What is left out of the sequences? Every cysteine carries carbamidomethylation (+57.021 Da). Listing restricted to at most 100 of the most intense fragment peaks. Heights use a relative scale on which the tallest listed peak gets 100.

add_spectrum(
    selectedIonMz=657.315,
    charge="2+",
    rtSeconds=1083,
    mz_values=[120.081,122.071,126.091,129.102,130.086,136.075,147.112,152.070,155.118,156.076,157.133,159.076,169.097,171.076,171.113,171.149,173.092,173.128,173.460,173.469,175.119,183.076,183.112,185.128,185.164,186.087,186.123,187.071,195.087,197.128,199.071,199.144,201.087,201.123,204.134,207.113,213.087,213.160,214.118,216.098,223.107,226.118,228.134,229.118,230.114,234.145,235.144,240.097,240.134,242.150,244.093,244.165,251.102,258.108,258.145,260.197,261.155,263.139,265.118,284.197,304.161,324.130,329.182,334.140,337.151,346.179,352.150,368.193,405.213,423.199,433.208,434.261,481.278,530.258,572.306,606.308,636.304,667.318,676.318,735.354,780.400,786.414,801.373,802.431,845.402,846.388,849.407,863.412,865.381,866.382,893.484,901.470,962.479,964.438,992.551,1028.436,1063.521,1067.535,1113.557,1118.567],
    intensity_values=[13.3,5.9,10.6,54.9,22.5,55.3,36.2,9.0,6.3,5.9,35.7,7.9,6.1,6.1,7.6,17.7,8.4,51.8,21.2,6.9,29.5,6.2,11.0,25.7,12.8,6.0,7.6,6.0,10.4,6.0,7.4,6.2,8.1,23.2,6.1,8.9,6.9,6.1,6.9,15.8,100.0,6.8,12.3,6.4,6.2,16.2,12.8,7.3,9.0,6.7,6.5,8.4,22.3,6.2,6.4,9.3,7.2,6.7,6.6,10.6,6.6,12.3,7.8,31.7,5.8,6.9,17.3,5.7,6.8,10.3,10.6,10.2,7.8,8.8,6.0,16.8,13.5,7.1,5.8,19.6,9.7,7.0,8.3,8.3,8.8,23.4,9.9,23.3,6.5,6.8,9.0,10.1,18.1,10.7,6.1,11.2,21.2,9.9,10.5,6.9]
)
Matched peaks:
- y1-H2O, 129.102
- y1-NH3, 130.086
- Imm-Y, 136.075
- y1, 147.112
- a2, 223.107
- y2, 234.145
- b2, 251.102
- int(TVQ), 329.182
- b3-H2O, 334.140
- b3, 352.150
- y8-H2O^2, 423.199
- b4-H2O, 433.208
- y4, 434.261
- y6, 606.308
- y7, 735.354
- y8-H2O, 845.402
- y8-NH3, 846.388
- y8, 863.412
- y9, 962.479
- y10, 1063.521
Putative IDs:
1. SYTVQEGDSLSK, very strong, 99%
Chemical formula: C55H88N14O23
Calculated mass: 1312.6147 Da
Cleavages seen: 8 of 11

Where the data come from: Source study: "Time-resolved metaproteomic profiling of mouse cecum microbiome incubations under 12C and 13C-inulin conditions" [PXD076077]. Cleavage enzyme: trypsin. Fragmentation by HCD; spectra measured on Orbitrap Fusion.